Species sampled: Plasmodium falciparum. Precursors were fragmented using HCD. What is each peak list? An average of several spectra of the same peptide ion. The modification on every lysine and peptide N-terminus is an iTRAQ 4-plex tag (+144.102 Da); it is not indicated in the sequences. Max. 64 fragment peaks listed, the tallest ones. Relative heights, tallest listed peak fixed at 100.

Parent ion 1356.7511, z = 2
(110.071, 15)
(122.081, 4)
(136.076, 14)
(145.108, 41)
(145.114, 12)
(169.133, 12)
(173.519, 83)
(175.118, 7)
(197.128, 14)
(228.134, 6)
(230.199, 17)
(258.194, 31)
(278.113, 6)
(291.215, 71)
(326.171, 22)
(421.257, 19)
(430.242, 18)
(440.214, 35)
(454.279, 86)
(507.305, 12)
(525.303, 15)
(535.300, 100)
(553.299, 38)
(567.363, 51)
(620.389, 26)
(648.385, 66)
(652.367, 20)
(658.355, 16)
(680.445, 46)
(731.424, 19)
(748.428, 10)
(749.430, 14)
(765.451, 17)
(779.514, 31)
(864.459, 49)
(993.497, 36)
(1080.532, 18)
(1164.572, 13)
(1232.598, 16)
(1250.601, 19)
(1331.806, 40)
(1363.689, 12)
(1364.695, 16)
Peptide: IYNLTDESTSIPVENIVLLYK
Conf.: 0.99
Not ruled out: n/a
Modified residues: only the fixed ones; Chemical formula: C119[13C]6H202N26[15N]2O38; Explained intensity: 81%; Stretches of unproven order: T9-I11, P12-I16
Assigned peaks:
535.300	b3
454.279	y2
291.215	y1
648.385	b4
567.363	y3
864.459	b6
680.445	y4
145.108	whole tag
1331.806	y10
553.299	internal PVENI
993.497	b7
440.214	internal PVEN
258.194	b1
779.514	y5
620.389	a4
326.171	internal PVE
652.367	internal PVENIV
1250.601	b10-H2O
421.257	b2
731.424	b5-H2O
1080.532	b8
230.199	a1
1364.695	b11-H2O M+1
136.076	Imm-Y
749.430	b5
197.128	internal PV
1363.689	b11-H2O
507.305	a3
169.133	internal PV-CO
228.134	internal NL
278.113	internal YN